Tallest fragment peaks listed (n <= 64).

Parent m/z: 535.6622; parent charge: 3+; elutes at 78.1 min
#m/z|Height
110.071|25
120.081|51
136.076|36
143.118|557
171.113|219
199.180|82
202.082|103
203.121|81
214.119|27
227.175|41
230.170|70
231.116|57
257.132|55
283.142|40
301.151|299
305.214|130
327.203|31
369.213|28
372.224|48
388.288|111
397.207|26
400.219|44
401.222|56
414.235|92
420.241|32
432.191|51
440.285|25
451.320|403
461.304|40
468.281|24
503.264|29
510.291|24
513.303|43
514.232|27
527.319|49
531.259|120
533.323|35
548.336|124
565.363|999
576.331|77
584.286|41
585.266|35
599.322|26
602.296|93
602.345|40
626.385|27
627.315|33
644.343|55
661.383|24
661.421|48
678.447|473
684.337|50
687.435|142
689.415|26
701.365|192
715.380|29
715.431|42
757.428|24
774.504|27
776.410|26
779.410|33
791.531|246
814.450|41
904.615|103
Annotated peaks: 451.320 = y1 +K[+304.2071]; 565.363 = y2 +N; 678.447 = y3 +I; 791.531 = y4 +L; 904.615 = y5 +L; 171.113 = b2 +AV; 401.222 = b4 +MV; 602.296 = b6 +SN; 701.365 = b7 +V; 814.450 = b8 +L; 548.336 = y2-NH3; 661.421 = y3-NH3; 774.504 = y4-NH3; 584.286 = b6-H2O; 585.266 = b6-NH3; 684.337 = b7-NH3; 143.118 = a2; 199.180 = int(LL-CO); 202.082 = int(SN); 203.121 = int(VM-CO); 214.119 = int(NV); 227.175 = int(LL); 231.116 = int(VM); 283.142 = int(VSN-H2O); 301.151 = int(VSN); 327.203 = int(NVL); 400.219 = int(VSNV); 414.235 = int(SNVL); 432.191 = int(MVSN); 440.285 = int(NVLL); 305.214 = whole tag
What it could be:
#1 AVMVSNVLLINK[+304.2071], probability 99%
Chemical formula: C66[13C]7H130N16[15N]2O19S
Precursor error: -0.5 ppm
Backbone bonds with an ion: 8 of 11
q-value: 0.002
Protein: Guanine deaminase (Gda, Q9WTT6)
Location: 346-357

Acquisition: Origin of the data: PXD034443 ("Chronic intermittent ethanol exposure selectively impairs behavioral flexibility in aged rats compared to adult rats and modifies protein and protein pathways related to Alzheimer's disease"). organism=Rattus norvegicus. The sample: material: hippocampus; time: young adult (8 weeks old at start); tmt mix: ethanol gavage and water gavage rats; fraction: 14. The proteins underwent trypsin digestion. Instrument: Q Exactive HF.